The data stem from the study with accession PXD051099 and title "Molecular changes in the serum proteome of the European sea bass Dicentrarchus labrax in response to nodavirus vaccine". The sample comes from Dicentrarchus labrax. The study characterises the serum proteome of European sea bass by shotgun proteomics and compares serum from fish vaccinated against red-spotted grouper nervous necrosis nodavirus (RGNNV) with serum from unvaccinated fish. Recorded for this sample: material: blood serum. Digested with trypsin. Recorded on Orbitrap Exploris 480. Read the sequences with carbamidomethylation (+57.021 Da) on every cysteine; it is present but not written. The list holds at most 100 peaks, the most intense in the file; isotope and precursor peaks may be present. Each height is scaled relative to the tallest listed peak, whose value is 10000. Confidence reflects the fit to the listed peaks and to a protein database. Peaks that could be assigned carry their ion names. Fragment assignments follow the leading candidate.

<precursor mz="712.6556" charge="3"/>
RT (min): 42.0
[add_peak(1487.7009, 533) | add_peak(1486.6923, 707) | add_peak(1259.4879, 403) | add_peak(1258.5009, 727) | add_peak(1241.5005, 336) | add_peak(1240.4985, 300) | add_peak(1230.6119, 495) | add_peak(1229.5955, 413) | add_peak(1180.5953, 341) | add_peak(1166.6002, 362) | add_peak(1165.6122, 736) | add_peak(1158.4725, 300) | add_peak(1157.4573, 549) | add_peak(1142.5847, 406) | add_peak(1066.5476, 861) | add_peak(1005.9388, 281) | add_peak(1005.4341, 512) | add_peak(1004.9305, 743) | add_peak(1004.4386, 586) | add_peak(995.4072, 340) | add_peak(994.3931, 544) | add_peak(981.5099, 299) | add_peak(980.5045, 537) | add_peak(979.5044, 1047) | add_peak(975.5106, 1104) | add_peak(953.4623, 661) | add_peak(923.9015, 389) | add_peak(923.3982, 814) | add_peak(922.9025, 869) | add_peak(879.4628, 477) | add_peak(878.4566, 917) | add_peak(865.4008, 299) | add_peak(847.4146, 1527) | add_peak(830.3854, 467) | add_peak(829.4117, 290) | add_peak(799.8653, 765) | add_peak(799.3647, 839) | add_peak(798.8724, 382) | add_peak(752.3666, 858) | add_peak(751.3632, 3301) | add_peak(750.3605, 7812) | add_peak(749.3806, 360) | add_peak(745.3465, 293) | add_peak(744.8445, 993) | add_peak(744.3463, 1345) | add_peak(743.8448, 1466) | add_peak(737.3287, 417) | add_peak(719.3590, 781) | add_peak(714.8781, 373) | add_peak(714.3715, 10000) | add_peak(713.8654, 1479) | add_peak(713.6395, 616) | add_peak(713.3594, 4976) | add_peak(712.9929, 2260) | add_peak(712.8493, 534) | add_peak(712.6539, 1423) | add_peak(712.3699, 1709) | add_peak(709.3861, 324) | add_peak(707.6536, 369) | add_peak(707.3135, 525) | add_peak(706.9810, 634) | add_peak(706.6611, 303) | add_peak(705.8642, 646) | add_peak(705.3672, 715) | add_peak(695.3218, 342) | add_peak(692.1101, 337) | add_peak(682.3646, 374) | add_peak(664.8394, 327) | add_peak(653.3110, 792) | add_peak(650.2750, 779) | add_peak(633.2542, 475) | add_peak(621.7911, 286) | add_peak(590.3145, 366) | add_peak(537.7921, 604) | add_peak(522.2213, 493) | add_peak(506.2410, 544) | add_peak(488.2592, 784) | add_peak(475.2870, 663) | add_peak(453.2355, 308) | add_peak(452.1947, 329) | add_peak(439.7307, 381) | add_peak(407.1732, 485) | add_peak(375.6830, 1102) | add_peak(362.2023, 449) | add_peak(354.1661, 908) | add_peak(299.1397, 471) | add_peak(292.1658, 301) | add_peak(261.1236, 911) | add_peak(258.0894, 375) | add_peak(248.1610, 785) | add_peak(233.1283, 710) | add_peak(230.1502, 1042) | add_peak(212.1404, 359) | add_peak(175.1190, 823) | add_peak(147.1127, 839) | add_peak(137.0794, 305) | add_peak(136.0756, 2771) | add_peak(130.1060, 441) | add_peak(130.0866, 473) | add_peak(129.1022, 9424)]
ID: unassigned